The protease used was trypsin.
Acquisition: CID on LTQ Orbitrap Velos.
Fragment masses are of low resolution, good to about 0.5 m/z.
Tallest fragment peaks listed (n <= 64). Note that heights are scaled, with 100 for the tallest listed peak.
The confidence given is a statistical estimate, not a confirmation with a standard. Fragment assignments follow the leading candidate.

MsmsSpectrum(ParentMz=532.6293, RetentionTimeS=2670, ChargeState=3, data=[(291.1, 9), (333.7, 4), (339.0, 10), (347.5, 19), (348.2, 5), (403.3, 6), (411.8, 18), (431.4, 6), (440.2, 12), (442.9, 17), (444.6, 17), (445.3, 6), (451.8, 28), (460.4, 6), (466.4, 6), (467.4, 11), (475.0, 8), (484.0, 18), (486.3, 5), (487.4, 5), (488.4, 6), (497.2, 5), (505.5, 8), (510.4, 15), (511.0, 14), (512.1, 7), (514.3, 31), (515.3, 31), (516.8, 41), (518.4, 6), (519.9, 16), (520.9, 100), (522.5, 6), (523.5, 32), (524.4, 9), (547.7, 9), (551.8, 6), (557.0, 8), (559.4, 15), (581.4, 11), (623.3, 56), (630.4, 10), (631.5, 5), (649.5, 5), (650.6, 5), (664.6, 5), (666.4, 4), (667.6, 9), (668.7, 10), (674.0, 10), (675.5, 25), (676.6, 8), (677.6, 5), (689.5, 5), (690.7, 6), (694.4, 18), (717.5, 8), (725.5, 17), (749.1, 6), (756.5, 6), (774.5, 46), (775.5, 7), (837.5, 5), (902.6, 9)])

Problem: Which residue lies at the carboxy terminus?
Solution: K, that is, lysine.

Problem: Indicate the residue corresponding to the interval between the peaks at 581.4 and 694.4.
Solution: The gap comes to 113.0. The residue that fits is leucine or isoleucine (L/I), residue mass 113.1.

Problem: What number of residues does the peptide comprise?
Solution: It has 16 residues.

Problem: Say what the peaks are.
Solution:
488.4 → y4
559.4 → y5
630.4 → y6
717.5 → y7
774.5 → y8
902.6 → y9
451.8 → y9 2+
557.0 → y11 2+
649.5 → y13 2+
581.4 → b6
694.4 → b7
411.8 → b8 2+
440.2 → b9 2+
484.0 → b10 2+
466.4 → b5-H2O
475.0 → b10-H2O 2+
510.4 → b11-H2O 2+
666.4 → a7
725.5 → b15 2+ or y15-H2O 2+
631.5 → y6 13C
775.5 → y8 13C

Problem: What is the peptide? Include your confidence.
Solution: QAVNAPIQGSAADLIK
Posterior probability: 0.99

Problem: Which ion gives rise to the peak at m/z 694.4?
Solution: For m/z 694.4, the assignment is b7: the first 7 residues (QAVNAPI), charge 1+.

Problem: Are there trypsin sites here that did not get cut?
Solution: No site was missed.

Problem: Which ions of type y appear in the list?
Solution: y4, y5, y6, y7, y8, y9, y11 and y13.